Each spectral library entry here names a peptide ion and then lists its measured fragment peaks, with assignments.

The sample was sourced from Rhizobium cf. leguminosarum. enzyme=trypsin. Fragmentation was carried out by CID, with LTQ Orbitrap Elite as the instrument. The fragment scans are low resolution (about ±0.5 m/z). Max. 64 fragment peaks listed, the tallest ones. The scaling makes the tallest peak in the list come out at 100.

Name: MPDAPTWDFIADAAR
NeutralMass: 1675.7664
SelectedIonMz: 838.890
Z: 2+
• 277.87/2
• 283.84/11
• 316.92/9 y3+
• 325.84/3 b3-H2O+
• 338.91/2
• 343.97/8 b3+
• 366.98/2
• 387.03/6 a4+
• 415.01/17 b4+
• 416.00/3 b4+ iso1
• 432.01/4 y4+
• 500.02/2
• 503.09/9 y5+
• 595.09/2 b6-H2O+
• 616.27/7 y6+
• 623.06/2
• 631.68/18 y11++
• 632.03/11
• 650.11/2
• 667.32/7 y12++
• 667.76/7
• 674.27/2
• 752.82/3
• 753.28/6
• 753.73/4
• 763.27/17 y7+
• 764.36/7 y7+ iso1
• 773.26/27 y14++
• 773.71/24
• 781.20/4 b7-H2O+
• 799.22/5 b7+
• 800.38/5
• 816.77/2
• 820.36/3
• 820.78/2
• 821.23/4
• 824.63/2
• 829.77/8 p-H2O++
• 878.30/24 y8+
• 879.35/7 y8+ iso1
• 914.28/8 b8+
• 915.22/3 b8+ iso1
• 1010.50/6
• 1064.43/13 y9+
• 1065.29/6 y9+ iso1
• 1067.47/11
• 1073.48/2
• 1165.46/9 y10+
• 1166.48/4 y10+ iso1
• 1174.37/4 b10+
• 1214.47/4
• 1244.55/3 y11-H2O+
• 1245.52/3
• 1262.48/100 y11+
• 1263.48/55 y11+ iso1
• 1315.57/2 y12-H2O+
• 1333.48/9 y12+
• 1334.60/7 y12+ iso1
• 1360.39/8 b12+
• 1361.47/3 b12+ iso1
• 1430.56/5 y13-H2O+
• 1448.55/12 y13+
• 1449.63/5 y13+ iso1
• 1545.64/2 y14+
Estimated probability: 99%

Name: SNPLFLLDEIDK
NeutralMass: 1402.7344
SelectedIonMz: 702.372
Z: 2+
• 261.90/2
• 271.91/1
• 281.84/2
• 374.93/2 y3+
• 384.09/1
• 394.94/3 b4-NH3+
• 401.01/2
• 411.98/6 b4+
• 504.09/4 y4+
• 514.02/2
• 524.00/2
• 541.07/2 b5-H2O+
• 542.06/5 b5-NH3+
• 559.09/7 b5+
• 571.13/3
• 580.10/3
• 597.11/8
• 600.75/2
• 601.05/2 y5-H2O+
• 601.61/100 y10++
• 603.35/2
• 619.04/19 y5+
• 654.20/4 b6-H2O+
• 655.17/4
• 667.26/2
• 668.02/2
• 672.15/9 b6+
• 674.24/2
• 679.10/4
• 684.19/4
• 685.12/4
• 686.24/1
• 693.15/4 p-H2O++
• 693.62/4
• 718.23/2
• 725.29/6
• 732.18/20 y6+
• 733.22/3 y6+ iso1
• 756.77/2
• 767.25/2
• 768.29/2
• 769.03/2
• 785.27/8 b7+
• 824.43/5
• 831.37/2
• 833.13/2
• 844.26/2
• 845.24/22 y7+
• 846.31/2 y7+ iso1
• 900.40/3 b8+
• 901.20/1 b8+ iso1
• 901.92/2
• 902.22/2
• 992.35/24 y8+
• 993.25/3 y8+ iso1
• 1104.48/2
• 1105.43/4 y9+
• 1125.50/2
• 1132.38/2
• 1142.43/4 b10+
• 1176.33/1
• 1202.54/26 y10+
• 1203.31/3
• 1257.31/2
Estimated probability: 99%